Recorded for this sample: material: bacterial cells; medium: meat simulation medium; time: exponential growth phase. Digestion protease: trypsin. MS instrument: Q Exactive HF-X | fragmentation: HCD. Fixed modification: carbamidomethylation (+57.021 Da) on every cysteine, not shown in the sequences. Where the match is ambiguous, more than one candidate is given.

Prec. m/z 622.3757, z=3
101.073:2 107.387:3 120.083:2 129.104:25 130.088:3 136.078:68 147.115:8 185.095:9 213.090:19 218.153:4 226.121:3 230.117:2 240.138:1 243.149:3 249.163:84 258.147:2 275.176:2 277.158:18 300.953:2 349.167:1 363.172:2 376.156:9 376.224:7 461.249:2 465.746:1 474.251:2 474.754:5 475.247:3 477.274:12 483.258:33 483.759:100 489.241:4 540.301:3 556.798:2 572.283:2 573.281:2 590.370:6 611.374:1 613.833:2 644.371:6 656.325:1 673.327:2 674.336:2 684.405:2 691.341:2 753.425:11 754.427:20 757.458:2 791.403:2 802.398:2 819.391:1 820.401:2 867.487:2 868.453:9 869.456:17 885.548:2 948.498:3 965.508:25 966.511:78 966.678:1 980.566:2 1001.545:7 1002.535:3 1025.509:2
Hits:
1. KGVNVPNASIKLPGITEK (confidence 90%)
Modifications: none
Elemental formula: C83H145N23O25
Precursor error: +14.5 ppm
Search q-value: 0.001
Protein match: Pyruvate kinase (pyk, A0A1D2LXA8)
Location: 157-174
What each peak is: 129.104 -> y1-H2O | 130.088 -> y1-NH3 | 147.115 -> y1 | 258.147 -> y2-H2O | 611.374 -> b12++ | 644.371 -> y6 | 684.405 -> y13++ | 757.458 -> y7 | 867.487 -> b9 | 885.548 -> y8 | 980.566 -> b10
Probable co-eluting peptide: YLPDYLTTQK, charge 2, m/z 621.33; its peaks: 275.176 -> y2 | 277.158 -> b2 | 376.224 -> y3 | 477.274 -> y4 | 489.241 -> b4 | 753.425 -> y6 | 868.453 -> y7 | 965.508 -> y8